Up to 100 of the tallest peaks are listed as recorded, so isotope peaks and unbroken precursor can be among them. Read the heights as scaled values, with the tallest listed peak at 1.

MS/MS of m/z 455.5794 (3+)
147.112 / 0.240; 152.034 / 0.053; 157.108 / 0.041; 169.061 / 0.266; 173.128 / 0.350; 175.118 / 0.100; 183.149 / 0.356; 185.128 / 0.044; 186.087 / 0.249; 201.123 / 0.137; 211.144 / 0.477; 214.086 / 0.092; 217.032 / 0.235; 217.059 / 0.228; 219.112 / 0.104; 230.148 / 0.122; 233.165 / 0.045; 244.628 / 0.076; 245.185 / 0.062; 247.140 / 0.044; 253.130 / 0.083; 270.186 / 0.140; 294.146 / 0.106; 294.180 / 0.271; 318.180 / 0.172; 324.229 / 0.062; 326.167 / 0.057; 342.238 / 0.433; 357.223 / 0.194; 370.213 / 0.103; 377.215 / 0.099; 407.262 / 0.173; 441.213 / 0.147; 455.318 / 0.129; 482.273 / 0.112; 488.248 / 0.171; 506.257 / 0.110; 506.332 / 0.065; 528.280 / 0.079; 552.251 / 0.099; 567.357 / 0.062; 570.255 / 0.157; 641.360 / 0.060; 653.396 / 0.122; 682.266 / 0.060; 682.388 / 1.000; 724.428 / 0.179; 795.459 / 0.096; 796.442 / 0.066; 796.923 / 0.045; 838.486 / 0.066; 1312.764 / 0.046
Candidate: SLRPLDIEFM[Oxidation]K, 90%; or SLRPLDLEFM[Oxidation]K, 10%
Formula: C61H101N15O18S
Monoisotopic mass: 1363.7170 Da
Share of listed intensity explained: 38%
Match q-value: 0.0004
Neutral mass: 1363.716 Da
Peak labels, taking the likeliest candidate:
  147.112 y_1
  173.128 a_2
  201.123 b_2
  230.148 y_2-CH4SO
  294.146 y_2
  326.167 PLD internal
  357.223 b_3
  377.215 y_3-CH4SO
  441.213 y_3
  482.273 RPLD internal
  506.257 y_4-CH4SO
  552.251 y_4-H2O
  567.357 b_5
  570.255 y_4
  682.388 b_6
  795.459 b_7

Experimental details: Origin (species): Homo sapiens. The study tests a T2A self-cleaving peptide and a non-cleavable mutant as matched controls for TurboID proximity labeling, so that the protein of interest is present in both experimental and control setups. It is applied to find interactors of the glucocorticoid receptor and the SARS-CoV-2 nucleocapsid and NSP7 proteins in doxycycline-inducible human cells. Sample conditions: material: cells; extract: streptavidin pull-down of biotinylated proteins. Proteolysis: trypsin. The data come from Q Exactive HF. Fragment peaks have been charge-reduced to 1+ wherever their charge could be determined.